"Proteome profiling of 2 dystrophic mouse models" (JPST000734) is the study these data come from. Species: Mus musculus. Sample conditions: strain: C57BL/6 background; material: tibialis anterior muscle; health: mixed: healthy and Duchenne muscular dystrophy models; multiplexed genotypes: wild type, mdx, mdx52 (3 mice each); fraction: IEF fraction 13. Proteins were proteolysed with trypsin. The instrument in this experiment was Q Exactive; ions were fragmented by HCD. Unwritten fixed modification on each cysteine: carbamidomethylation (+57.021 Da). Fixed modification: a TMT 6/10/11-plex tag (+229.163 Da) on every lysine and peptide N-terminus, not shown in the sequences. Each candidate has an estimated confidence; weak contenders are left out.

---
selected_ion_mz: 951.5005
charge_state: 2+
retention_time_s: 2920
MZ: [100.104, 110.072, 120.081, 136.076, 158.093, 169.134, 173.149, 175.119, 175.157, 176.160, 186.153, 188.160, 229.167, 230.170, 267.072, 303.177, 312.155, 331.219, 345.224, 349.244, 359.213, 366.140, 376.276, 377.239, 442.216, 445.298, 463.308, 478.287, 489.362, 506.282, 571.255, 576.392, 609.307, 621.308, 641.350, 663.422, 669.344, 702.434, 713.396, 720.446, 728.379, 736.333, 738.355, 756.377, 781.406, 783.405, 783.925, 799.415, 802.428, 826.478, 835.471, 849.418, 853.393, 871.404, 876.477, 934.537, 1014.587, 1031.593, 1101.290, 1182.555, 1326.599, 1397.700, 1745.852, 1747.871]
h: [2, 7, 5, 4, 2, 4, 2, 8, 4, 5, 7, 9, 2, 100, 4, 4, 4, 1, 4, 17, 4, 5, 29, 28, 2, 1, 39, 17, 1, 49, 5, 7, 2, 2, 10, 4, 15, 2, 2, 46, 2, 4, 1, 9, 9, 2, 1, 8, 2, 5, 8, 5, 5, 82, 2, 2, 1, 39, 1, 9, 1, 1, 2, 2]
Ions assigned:
- 376.276: y1
- 463.308: y2
- 576.392: y3
- 663.422: y4
- 720.446: y5
- 835.471: y6
- 934.537: y7
- 1031.593: y8
- 377.239: b1
- 506.282: b2
- 669.344: b3
- 756.377: b4
- 871.404: b5
- 1182.555: b8
- 1326.599: b10
- 445.298: y2-H2O
- 702.434: y5-H2O
- 853.393: b5-H2O
- 349.244: a1
- 478.287: a2
- 641.350: a3
- 728.379: a4
- 312.155: int DPV
- 120.081: imm(F)
- 136.076: imm(Y)
- 230.170: tag ion
Top hit: FEYSDPVDGSISK, probability 0.99
Mods: only the fixed ones | Monoisotopic mass: 1900.9824 Da | Error: +2.1 ppm | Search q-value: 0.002 | Neutral mass: 1900.986 Da | Cleavage: one end was not made by the enzyme | Order not shown by the fragments: none